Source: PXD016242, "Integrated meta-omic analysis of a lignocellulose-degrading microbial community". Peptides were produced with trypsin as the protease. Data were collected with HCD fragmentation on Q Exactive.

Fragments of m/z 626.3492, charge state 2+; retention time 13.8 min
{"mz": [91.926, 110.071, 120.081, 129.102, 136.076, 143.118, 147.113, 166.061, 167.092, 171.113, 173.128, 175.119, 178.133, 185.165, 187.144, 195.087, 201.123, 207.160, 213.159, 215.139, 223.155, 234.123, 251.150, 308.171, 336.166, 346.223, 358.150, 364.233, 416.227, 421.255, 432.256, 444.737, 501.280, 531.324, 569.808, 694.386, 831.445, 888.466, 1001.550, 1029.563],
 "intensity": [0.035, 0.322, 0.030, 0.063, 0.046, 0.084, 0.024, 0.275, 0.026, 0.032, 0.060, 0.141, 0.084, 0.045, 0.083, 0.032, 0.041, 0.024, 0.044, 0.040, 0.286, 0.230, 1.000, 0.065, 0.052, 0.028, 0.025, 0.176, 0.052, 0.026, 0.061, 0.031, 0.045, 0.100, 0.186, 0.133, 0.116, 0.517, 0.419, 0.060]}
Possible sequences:
  LHIGHYVGSLR (very high)
Modified residues: none
Formula: C57H90N18O14
Theoretical neutral mass: 1250.6884 Da
Precursor mass error: -3.6 ppm
Cleavages seen: 8 of 10
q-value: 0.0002
Observed mass: 1250.684 Da
Residues the ladder does not order: G8-L10
Fragment matches: 251.150: b2, 888.466: y8, 1001.550: y9, 110.071: immonium H, 223.155: a2, 569.808: y10++, 364.233: b3, 175.119: y1, 694.386: y6, 831.445: y7, 531.324: y5, 143.118: internal IG-CO, 308.171: internal HIG, 432.256: y4, 173.128: internal SL-CO, 416.227: y7++, 136.076: immonium Y, 501.280: y9++, 201.123: internal SL, 195.087: internal GH, 171.113: internal IG, 444.737: y8++, 346.223: b3-H2O, 167.092: internal GH-CO, 421.255: b4, 358.150: internal GHY